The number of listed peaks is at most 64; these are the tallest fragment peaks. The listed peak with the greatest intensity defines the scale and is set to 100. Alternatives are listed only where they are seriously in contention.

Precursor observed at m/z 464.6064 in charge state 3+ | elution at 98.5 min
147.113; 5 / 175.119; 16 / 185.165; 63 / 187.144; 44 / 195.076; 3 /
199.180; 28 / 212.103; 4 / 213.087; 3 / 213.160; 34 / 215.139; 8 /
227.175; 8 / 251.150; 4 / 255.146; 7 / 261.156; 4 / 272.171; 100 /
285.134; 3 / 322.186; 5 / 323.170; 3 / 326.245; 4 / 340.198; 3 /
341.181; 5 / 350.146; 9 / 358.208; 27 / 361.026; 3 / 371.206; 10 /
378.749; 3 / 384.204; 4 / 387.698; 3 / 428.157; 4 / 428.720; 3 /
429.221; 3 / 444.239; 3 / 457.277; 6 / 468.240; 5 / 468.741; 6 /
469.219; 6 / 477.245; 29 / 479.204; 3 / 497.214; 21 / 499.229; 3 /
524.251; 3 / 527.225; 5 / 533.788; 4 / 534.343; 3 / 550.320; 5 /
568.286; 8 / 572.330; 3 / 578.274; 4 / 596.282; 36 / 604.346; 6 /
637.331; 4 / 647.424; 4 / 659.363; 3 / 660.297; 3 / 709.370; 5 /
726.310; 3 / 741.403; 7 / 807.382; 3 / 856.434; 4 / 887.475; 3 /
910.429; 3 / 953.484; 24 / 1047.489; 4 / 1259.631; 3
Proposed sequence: IVLIPDHFVPNK (0.99)
PTMs: none; Precursor error: +0.1 ppm; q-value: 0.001
What each peak is: [(147.113, "y1+"), (185.165, "a2+"), (213.160, "b2+"), (261.156, "y2+"), (326.245, "b3+"), (340.198, "y3-H2O+"), (341.181, "y3-NH3+"), (350.146, "internal PDH"), (358.208, "y3+"), (371.206, "y6++"), (384.204, "internal HFV"), (428.720, "y7++"), (429.221, "y7++ iso1"), (457.277, "y4+"), (468.240, "y8-H2O++"), (468.741, "y8-H2O++ iso1"), (477.245, "y8++"), (497.214, "internal PDHF"), (499.229, "internal DHFV"), (533.788, "y9++"), (596.282, "internal PDHFV"), (604.346, "y5+"), (741.403, "y6+"), (856.434, "y7+"), (953.484, "y8+")]

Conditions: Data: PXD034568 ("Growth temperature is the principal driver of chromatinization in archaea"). Proteolysis was carried out with trypsin. Precursors were fragmented using HCD; instrument: Q Exactive.